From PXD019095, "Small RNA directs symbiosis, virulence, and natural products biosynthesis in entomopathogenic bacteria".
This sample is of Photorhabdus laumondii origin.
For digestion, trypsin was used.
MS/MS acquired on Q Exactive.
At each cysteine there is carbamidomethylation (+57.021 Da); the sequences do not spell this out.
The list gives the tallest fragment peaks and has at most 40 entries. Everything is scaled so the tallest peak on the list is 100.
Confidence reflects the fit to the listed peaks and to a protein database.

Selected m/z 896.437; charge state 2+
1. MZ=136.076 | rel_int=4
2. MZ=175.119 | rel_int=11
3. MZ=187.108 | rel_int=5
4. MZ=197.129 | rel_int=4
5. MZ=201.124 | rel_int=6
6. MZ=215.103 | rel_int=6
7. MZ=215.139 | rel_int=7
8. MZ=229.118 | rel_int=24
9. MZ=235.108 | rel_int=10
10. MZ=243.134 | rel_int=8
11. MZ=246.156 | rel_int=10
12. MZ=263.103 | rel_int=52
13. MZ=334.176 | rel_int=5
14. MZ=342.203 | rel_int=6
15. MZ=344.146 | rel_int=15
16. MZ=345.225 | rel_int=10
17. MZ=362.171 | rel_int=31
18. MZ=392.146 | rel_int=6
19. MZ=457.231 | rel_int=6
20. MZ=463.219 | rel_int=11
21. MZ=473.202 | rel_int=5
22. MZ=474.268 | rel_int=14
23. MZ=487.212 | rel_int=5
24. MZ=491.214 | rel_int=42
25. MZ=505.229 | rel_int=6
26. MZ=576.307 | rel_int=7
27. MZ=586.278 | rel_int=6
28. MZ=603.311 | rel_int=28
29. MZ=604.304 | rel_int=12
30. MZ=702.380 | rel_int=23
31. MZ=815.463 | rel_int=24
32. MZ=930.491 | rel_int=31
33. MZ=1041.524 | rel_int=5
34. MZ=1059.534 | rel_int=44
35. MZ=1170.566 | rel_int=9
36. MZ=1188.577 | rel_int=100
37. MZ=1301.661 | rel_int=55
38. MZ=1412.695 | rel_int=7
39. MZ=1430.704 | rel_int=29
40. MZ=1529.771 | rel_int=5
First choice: FDVEIEEDLVEEVAR
Match confidence: 0.99
Calculated monoisotopic mass: 1790.8574 Da
Matched intensity: 96%
Backbone bonds with an ion: 13 of 14
Protein match: Phenylalanine--tRNA ligase beta subunit (pheT, Q7N3Q1)
Protein positions: 453-467
Precursor neutral mass: 1790.859 Da
Assignments: y1 (175.119) | int DV-CO (187.108) | int VE-CO (201.124) | int DV (215.103) | int EI-CO (215.139) | int VE (229.118) | a2 (235.108) | int EI (243.134) | y2 (246.156) | b2 (263.103) | a3 (334.176) | int VEI (342.203) | int DVE (344.146) | y3 (345.225) | b3 (362.171) | int DVEI (457.231) | a4 (463.219) | b4-H2O (473.202) | y4 (474.268) | int IEED (487.212) | b4 (491.214) | a5 (576.307) | y5 (603.311) | b5 (604.304) | y6 (702.380) | y7 (815.463) | y8 (930.491) | y9-H2O (1041.524) | y9 (1059.534) | y10-H2O (1170.566) | y10 (1188.577) | y11 (1301.661) | y12-H2O (1412.695) | y12 (1430.704) | y13 (1529.771)